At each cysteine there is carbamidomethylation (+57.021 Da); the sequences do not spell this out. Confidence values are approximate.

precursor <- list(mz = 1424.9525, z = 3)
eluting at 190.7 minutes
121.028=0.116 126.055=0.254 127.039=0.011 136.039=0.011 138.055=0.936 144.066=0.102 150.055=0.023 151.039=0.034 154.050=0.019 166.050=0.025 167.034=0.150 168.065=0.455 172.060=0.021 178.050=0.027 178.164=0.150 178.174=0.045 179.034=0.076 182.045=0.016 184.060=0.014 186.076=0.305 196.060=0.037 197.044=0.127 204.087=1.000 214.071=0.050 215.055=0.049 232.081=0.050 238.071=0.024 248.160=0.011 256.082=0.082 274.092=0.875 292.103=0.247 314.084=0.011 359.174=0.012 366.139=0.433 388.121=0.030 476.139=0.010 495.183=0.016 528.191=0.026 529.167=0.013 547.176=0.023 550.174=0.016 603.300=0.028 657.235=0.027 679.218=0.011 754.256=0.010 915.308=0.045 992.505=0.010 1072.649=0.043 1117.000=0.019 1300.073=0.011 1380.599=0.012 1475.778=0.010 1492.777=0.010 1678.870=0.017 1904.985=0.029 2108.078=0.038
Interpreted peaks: y2 +TK (248.160), y12 (1475.778), b3 +LMN (359.174), oxonium HexNAc fragment (138.055), oxonium HexNAc fragment (144.066), oxonium HexNAc-2H2O (168.065), oxonium HexNAc-H2O (186.076), oxonium HexNAc (204.087), oxonium NeuAc-H2O (274.092), oxonium NeuAc (292.103), oxonium HexHexNAc (366.139), oxonium Hex2HexNAc (528.191), oxonium HexHexNAcNeuAc (657.235), Y0 (1904.985), Y1 (2108.078)
Interpretation: LMNAPLYLAEWQN(HexNAc4Hex6NeuAc2)ITK at M+1
Match probability: 0.90
Modifications: an N-glycan of composition HexNAc4Hex6NeuAc2 on N13; Backbone bonds with an ion: 3 of 15; Order not fixed by the main ion series: L1-N3, P5-I14, T15-K16

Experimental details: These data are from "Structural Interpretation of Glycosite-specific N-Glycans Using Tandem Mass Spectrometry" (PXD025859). Proteins reduced (DTT), alkylated (iodoacetamide), trypsin digested twice, desalted on C18/HLB; intact glycopeptides enriched by Oasis MAX and/or ZIC-HILIC in different orders; some treated with exoglycosidases; LC-MS/MS on Orbitrap Fusion Lumos with stepped collision energy. The peptides result from digestion with trypsin. Acquisition details: instrument Orbitrap Fusion Lumos, fragmentation HCD.